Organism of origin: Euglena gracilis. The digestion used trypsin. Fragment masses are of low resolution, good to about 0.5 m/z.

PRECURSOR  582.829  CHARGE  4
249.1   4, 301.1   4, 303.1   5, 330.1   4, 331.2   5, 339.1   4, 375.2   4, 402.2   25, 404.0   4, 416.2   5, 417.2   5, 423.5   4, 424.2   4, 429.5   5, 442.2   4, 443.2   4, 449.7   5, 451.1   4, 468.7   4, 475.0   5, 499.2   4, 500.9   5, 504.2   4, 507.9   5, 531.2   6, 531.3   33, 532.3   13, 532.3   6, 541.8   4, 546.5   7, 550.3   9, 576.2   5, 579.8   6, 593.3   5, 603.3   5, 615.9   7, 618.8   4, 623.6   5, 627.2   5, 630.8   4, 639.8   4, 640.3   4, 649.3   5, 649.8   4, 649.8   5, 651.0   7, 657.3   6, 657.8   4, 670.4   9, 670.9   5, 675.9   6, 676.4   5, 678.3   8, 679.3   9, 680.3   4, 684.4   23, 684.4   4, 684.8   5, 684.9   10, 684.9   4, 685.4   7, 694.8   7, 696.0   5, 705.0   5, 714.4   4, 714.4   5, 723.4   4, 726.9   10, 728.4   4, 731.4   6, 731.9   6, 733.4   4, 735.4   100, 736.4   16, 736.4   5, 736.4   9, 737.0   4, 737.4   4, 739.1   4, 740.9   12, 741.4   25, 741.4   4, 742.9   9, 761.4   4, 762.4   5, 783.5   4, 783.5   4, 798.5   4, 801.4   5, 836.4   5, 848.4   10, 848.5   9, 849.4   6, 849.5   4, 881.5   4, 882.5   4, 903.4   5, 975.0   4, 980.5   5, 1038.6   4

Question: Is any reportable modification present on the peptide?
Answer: The answer is no.

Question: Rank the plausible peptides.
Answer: EAEIKNGRLALTALLGFEVQR
Confidence: 0.99
Alternative assignments: none in contention

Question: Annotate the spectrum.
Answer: y2 = 303.1 | y3 = 402.2 | y4 = 531.3 | y5 = 678.3 | y6 = 735.4 | y7 = 848.4 | b3 = 330.1 | b6 = 685.4 | b13++ = 684.4 | b14++ = 741.4 | y4 iso1 = 532.3 | y6 iso1 = 736.4